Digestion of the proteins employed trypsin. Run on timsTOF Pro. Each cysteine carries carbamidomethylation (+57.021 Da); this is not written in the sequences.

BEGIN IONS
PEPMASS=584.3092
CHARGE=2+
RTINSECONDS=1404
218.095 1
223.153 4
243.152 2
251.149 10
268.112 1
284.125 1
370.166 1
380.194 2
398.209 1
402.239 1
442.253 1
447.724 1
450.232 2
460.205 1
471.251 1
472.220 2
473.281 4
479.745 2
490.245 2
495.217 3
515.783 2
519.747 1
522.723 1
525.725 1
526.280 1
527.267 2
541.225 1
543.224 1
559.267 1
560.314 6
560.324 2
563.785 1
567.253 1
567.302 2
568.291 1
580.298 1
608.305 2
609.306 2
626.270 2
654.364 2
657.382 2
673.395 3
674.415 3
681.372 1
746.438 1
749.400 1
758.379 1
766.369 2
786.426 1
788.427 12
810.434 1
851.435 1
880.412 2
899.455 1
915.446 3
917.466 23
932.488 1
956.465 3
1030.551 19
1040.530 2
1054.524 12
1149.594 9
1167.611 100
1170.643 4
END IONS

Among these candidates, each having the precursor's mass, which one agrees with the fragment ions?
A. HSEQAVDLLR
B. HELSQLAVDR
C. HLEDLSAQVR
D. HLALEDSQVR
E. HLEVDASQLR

Answer: C

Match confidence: 0.99
Annotated peaks: a(2) (223.15); b(2) (251.15); b(3) (380.19); y(3) (402.24); b(8)^2 (447.72); y(8)-H2O^2 (450.23); y(4) (473.28); b(4) (495.22); y(9)^2 (515.78); y(5) (560.31); b(5) (608.31); y(6) (673.40); b(7) (766.37); y(7) (788.43); y(8)-H2O (899.46); y(8) (917.47); y(9) (1030.55); prec (1167.61)